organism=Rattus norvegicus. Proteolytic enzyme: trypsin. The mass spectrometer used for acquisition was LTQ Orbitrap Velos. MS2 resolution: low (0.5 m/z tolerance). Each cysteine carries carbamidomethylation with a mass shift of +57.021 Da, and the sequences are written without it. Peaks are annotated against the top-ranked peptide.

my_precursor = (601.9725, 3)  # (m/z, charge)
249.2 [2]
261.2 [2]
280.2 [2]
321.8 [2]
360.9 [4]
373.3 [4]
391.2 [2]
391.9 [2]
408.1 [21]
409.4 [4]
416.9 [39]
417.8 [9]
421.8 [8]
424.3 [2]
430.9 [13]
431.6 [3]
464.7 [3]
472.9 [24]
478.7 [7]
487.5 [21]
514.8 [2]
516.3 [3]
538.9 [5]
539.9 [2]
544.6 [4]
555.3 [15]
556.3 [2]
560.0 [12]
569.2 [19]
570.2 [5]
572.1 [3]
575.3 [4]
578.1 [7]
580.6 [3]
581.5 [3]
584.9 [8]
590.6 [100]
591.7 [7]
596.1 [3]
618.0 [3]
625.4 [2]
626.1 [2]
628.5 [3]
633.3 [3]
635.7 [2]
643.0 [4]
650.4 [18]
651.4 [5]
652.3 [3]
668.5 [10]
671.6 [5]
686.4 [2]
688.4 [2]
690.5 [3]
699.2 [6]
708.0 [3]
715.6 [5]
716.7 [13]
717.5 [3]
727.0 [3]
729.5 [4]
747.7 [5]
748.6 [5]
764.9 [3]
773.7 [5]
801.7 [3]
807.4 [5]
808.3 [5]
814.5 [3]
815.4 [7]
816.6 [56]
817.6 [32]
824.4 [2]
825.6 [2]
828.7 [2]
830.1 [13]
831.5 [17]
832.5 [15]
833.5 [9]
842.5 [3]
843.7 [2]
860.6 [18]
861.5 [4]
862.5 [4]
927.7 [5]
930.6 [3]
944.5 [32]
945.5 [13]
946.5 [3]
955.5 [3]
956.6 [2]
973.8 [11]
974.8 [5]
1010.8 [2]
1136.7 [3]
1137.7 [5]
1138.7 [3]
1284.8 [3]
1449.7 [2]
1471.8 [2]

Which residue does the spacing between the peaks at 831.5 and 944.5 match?
The two peaks differ by 113.0; this matches leucine or isoleucine (L/I), residue mass 113.1.

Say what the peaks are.
816.6 y13^2+, 944.5 y7, 472.9 y7^2+, 408.1 y3, 487.5 b9^2+, 569.2 b10^2+, 650.4 b6, 860.6 b8, 831.5 y6, 555.3 y4, 716.7 y11^2+, 945.5 y7 isotope, 430.9 b8^2+, 560.0 b10-H2O^2+, 973.8 b9, 668.5 y5, 974.8 b9 isotope, 1137.7 y9-NH3, 373.3 b4, 861.5 b8 isotope, 1136.7 b10, 1138.7 y9-NH3 isotope, 261.2 y2, 391.2 y3-NH3, 556.3 y4 isotope

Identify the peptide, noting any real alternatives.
{"TASIYNPIIYIM[Oxidation]M[Oxidation]NK": "near certain, 99%"}